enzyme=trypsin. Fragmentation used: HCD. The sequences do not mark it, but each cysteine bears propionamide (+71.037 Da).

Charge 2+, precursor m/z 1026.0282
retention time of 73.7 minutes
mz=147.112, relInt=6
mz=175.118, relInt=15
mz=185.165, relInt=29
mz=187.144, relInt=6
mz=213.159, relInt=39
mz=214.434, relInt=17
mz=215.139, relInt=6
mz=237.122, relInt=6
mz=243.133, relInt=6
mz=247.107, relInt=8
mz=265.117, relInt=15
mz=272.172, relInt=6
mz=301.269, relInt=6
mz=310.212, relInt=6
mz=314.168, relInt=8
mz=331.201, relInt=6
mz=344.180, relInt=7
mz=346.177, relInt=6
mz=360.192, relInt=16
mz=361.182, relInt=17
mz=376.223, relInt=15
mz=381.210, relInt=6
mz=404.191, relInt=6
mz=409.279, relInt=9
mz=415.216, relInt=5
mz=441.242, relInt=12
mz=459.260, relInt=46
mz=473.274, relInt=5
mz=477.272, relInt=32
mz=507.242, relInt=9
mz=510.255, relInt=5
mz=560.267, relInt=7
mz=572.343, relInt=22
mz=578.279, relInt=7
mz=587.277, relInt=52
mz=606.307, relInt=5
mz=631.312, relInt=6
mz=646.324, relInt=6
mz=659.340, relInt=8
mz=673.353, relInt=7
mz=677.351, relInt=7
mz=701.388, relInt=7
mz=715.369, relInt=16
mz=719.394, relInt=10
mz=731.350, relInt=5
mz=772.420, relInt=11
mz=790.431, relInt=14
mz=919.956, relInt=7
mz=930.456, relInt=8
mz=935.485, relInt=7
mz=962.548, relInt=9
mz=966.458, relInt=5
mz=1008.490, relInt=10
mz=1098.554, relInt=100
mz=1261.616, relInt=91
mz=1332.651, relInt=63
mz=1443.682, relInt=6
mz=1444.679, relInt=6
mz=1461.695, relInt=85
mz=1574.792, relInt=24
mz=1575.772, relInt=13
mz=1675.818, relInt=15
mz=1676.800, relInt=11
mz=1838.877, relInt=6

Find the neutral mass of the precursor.
By the relation M = (m/z − 1.00728) × 2, M is 2050.042 Da.

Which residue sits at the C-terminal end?
The residue is arginine (R).

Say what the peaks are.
[(175.118, "y(1) +R"), (361.182, "y(3) +GE"), (587.277, "y(5) +PE"), (715.369, "y(6) +K"), (930.456, "y(8) +SQ"), (1098.554, "y(10) +AP"), (1261.616, "y(11) +Y"), (631.312, "y(11)^2"), (1332.651, "y(12) +A"), (1461.695, "y(13) +E"), (731.350, "y(13)^2"), (1574.792, "y(14) +I"), (1675.818, "y(15) +T"), (1838.877, "y(16) +Y"), (919.956, "y(16)^2"), (213.159, "b(2) +LV"), (376.223, "b(3) +Y"), (477.272, "b(4) +T"), (719.394, "b(6) +IE"), (790.431, "b(7) +A"), (1443.682, "y(13)-H2O"), (1444.679, "y(13)-NH3"), (459.260, "b(4)-H2O"), (572.343, "b(5)-H2O"), (701.388, "b(6)-H2O"), (772.420, "b(7)-H2O"), (935.485, "b(8)-H2O"), (185.165, "a(2)"), (187.144, "int(TI-CO)"), (215.139, "int(TI)"), (237.122, "int(YT-CO)"), (243.133, "int(IE)"), (247.107, "int(YT-H2O)"), (265.117, "int(YT)"), (314.168, "int(IEA)"), (344.180, "int(TIE)"), (415.216, "int(TIEA)"), (441.242, "int(PSQK)"), (507.242, "int(YTIE)")]

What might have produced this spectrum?
LVYTIEAYAPSQKPEGER (firm, 99%)

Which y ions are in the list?
y1, y3, y5, y6, y8, y10, y11, y12, y13, y14, y15 and y16.